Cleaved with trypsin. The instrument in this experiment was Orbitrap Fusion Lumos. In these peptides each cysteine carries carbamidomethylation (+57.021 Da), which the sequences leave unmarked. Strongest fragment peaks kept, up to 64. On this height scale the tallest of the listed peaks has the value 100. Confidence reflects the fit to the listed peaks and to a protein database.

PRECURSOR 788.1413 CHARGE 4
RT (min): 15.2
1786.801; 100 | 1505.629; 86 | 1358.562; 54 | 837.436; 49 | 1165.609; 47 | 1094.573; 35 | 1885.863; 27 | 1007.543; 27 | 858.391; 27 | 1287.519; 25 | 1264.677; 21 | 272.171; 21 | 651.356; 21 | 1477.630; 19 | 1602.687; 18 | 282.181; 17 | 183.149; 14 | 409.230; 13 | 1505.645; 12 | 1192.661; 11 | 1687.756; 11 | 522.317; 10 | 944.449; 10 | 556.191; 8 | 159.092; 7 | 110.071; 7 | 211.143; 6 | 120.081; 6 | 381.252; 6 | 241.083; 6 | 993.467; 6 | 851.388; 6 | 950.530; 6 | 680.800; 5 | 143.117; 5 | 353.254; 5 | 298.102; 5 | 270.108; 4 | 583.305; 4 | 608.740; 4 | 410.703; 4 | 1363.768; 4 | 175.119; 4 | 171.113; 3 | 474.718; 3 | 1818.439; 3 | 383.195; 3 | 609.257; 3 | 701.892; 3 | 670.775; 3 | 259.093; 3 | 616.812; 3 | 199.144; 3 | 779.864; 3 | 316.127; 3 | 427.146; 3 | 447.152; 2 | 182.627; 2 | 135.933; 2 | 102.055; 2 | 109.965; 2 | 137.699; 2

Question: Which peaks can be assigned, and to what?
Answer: [(175.119, "y1"), (272.171, "y2"), (409.230, "y3"), (522.317, "y4"), (651.356, "y5"), (837.436, "y6"), (950.530, "y7"), (1007.543, "y8"), (1094.573, "y9"), (1165.609, "y10"), (583.305, "y10++"), (1264.677, "y11"), (298.102, "b3"), (427.146, "b4"), (556.191, "b5"), (608.740, "b11++"), (1287.519, "b12"), (1358.562, "b13"), (1505.629, "b14"), (1602.687, "b15"), (858.391, "b16++"), (1786.801, "b17"), (1885.863, "b18"), (410.703, "y6-NH3++"), (670.775, "b13-H2O++"), (270.108, "a3"), (1477.630, "a14"), (143.117, "VA-CO internal"), (171.113, "VA internal"), (183.149, "PI-CO internal"), (199.144, "VV internal"), (211.143, "PI internal"), (241.083, "EE-H2O internal"), (259.093, "EE internal"), (282.181, "PIA internal"), (316.127, "WE internal"), (381.252, "PIAV internal"), (102.055, "immonium E"), (110.071, "immonium H"), (120.081, "immonium F"), (159.092, "immonium W")]

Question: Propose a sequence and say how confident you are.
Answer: [-17.0265]-QGEEEVASHHEAAFPIAVVASGIWELHPR
How sure: 0.99